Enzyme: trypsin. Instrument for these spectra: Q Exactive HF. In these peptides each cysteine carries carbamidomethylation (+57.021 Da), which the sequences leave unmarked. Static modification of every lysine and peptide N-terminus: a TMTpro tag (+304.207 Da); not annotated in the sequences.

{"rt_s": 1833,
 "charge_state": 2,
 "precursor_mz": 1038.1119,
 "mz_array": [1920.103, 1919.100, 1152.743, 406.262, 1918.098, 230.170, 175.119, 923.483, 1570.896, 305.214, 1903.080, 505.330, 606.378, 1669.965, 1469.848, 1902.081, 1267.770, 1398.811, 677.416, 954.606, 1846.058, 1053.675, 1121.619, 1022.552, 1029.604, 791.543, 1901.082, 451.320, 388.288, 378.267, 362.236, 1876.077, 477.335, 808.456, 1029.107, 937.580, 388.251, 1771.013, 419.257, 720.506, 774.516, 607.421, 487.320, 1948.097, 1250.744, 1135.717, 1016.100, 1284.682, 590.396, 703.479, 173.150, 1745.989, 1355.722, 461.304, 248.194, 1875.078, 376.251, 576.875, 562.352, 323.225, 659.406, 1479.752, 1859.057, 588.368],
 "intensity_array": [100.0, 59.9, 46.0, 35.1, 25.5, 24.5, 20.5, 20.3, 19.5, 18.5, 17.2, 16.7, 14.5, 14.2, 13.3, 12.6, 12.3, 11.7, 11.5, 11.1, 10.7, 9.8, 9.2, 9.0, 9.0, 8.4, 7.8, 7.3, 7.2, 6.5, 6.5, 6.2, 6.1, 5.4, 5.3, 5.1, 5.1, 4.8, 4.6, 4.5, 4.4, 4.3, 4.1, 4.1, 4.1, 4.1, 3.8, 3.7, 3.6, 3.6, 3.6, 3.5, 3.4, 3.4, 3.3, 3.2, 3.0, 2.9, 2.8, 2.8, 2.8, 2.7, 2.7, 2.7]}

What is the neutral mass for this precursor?
2074.209 Da, where the mass equals 2 times (m/z − 1.00728).

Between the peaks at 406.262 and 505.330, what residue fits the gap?
Peak-to-peak difference 99.068; matches valine (V), residue mass 99.068.

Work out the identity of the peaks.
175.119 y1; 305.214 whole tag; 378.267 a1; 406.262 b1; 477.335 a2; 487.320 b2-H2O; 505.330 b2; 576.875 y7++; 588.368 b3-H2O; 590.396 y2-NH3; 606.378 b3; 607.421 y2; 659.406 b4-H2O; 677.416 b4; 703.479 y3-NH3; 720.506 y3; 774.516 y4-NH3; 791.543 y4; 808.456 b5; 923.483 b6; 937.580 y5-NH3; 954.606 y5; 1022.552 b7; 1029.107 p-H2O++; 1029.604 p-NH3++; 1053.675 y6; 1121.619 b8; 1135.717 y7-NH3; 1152.743 y7; 1250.744 y8-NH3; 1267.770 y8; 1284.682 b9; 1355.722 b10; 1398.811 y9; 1469.848 y10; 1570.896 y11; 1669.965 y12

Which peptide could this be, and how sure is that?
TVTAMDVVYALKR - 99%

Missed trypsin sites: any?
Yes: after K12 (1 in all).

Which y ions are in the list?
y1, y2, y3, y4, y5, y6, y7, y8, y9, y10, y11 and y12.

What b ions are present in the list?
b1, b2, b3, b4, b5, b6, b7, b8, b9 and b10.